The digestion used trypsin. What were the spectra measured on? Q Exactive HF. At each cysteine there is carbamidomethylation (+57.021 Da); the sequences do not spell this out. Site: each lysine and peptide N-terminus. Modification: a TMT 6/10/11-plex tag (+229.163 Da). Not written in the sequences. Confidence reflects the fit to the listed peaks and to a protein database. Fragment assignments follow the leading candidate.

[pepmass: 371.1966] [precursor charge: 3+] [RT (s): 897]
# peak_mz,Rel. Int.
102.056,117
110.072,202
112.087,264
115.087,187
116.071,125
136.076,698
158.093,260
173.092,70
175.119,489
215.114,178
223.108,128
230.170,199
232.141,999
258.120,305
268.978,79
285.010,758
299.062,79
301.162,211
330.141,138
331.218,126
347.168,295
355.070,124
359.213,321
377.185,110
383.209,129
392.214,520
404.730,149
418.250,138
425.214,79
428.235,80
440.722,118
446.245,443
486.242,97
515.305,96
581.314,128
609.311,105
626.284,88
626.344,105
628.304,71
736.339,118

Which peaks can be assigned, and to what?
175.119 = y1, 232.141 = y2, 347.168 = y3, 377.185 = y6++, 359.213 = b1, 446.245 = b2, 609.311 = b3, 383.209 = b4++, 440.722 = b5++, 158.093 = y1-NH3, 215.114 = y2-NH3, 330.141 = y3-NH3, 486.242 = y4-NH3, 736.339 = y6-NH3, 428.235 = b2-H2O, 331.218 = a1, 418.250 = a2, 581.314 = a3, 102.056 = immonium E, 112.087 = immonium R-NH3, 136.076 = immonium Y, 230.170 = whole tag

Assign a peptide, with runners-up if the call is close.
ESYRN[Deamidated]GR
Estimated probability: 99%
Next best: nothing close

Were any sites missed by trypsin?
1 skipped, after R4.

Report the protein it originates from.
ATP-dependent 6-phosphofructokinase, muscle type (Pfkm, P47857), residues 693 to 699.